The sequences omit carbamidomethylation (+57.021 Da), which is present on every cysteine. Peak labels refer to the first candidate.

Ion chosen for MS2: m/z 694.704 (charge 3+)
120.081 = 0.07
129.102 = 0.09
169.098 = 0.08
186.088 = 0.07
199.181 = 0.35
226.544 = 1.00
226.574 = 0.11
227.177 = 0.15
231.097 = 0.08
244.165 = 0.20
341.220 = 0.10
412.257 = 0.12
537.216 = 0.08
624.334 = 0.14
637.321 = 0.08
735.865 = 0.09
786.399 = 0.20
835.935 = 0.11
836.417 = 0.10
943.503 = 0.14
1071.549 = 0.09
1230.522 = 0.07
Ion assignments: y2 +PK (244.17), y6 (624.33), y8 +YR (943.50), y9 +Q (1071.55), y13++ (735.87), y14++ +T (786.40), y15++ +V (835.94), b2 +LL (227.18), b3 +N (341.22), b4 +A (412.26), y1-H2O (129.10), a2 (199.18), int(AP) (169.10), int(NA) (186.09), int(TE) (231.10)
Proposed peptide: LLNAVTEAAQQYRPPDAPK
Est. probability: 0.99
Other candidates: none close
Formula: C92H148N26O29 | Calculated monoisotopic mass: 2081.0906 Da | From protein: NAD-binding protein (FOMPIDRAFT_69056, S8G4H9) | Neutral mass: 2081.090 Da

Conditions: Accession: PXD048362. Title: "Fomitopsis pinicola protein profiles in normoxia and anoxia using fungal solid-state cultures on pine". The sample comes from Fomitopsis pinicola. The digesting enzyme was trypsin. Acquisition was done on Orbitrap Exploris 480.